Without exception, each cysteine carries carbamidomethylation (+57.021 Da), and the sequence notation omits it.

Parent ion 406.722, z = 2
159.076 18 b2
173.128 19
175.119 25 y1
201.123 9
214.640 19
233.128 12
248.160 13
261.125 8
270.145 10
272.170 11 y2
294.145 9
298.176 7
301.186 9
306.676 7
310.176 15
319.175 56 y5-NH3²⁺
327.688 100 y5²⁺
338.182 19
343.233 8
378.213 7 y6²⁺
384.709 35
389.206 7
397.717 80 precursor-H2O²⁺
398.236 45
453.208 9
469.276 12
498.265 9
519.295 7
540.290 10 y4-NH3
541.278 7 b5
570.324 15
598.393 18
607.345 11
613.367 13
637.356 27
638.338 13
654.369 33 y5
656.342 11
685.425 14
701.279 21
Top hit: GTPERPR, probability 0.80
Measured neutral mass: 811.429 Da

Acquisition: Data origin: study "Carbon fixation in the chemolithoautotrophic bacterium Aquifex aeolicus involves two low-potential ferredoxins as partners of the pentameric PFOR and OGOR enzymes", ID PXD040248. Material from Aquifex aeolicus was analysed. Cells lysed, total soluble and membrane proteins solubilised in 5% SDS, trypsin digested on S-Trap micro columns; nano-LC C18 (EASY-spray) on Q Exactive Plus, top-10 data-dependent acquisition, Proteome Discoverer/Sequest search. Conditions of this sample: strain: VF5; material: cells; medium: SME mineral medium with thiosulfate under H2/CO2; time: late exponential phase; extract: total protein extract (5% SDS), S-Trap digestion. Protein cleavage by trypsin. The fragments were produced by HCD.